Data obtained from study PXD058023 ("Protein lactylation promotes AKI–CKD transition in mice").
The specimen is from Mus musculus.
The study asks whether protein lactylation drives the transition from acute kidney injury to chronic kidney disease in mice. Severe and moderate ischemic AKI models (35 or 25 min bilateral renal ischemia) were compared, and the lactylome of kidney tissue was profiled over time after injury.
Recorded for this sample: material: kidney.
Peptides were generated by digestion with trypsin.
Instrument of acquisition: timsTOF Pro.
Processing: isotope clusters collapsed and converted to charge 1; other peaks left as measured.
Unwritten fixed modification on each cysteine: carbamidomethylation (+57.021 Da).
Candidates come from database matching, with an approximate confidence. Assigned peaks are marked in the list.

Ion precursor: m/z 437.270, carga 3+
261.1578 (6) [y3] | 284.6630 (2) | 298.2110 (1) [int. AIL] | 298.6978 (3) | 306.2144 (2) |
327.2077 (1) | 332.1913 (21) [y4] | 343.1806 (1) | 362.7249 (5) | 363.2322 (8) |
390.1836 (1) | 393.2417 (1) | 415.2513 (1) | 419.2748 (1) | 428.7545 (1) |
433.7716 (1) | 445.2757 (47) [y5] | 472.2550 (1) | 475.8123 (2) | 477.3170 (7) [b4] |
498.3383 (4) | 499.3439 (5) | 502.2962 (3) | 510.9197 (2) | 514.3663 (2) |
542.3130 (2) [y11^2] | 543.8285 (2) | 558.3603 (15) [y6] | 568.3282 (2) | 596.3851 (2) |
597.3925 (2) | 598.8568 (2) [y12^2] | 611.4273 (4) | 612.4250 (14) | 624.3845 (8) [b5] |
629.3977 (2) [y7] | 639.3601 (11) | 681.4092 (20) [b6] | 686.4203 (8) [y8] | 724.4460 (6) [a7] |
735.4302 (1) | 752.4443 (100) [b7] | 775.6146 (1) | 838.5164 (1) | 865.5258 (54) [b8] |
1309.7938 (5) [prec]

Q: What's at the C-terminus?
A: Lysine, symbol K.

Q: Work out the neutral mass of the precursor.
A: The value is 1308.788 Da, the product of (m/z − 1.00728) and 3.

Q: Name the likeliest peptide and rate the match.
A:
  LIHLFGAILAGGK (near certain)